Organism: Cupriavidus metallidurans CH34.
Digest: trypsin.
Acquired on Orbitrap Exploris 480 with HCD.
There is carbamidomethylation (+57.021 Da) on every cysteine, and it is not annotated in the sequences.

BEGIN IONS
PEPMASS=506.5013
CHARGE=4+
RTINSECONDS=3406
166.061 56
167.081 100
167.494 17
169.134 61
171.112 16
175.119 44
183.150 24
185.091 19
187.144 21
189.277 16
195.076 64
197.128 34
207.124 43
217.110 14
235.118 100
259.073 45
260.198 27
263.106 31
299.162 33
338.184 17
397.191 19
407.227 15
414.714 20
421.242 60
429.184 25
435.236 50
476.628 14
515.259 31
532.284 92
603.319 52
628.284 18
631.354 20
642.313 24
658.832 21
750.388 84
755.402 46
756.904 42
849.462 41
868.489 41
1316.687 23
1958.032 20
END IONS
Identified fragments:
y1: 175.119
y2: 338.184
y3: 435.236
y4: 532.284
y5: 603.319
y6: 750.388
y7: 849.462
y12: 1316.687
y12(2+): 658.832
y14(2+): 756.904
y4-NH3: 515.259
b2-H2O: 259.073
Best match: EM[Oxidation]PHPVAGTTHVFAPPYR
Confidence: 0.99
Modified residues: oxidation on M2; Elemental formula: C92H135N25O25S; Error: -1.0 ppm; Explained intensity: 35%; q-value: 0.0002; Protein's organism: Cupriavidus metallidurans; Stretches of unproven order: E1-H4, P5-V6, A7-H11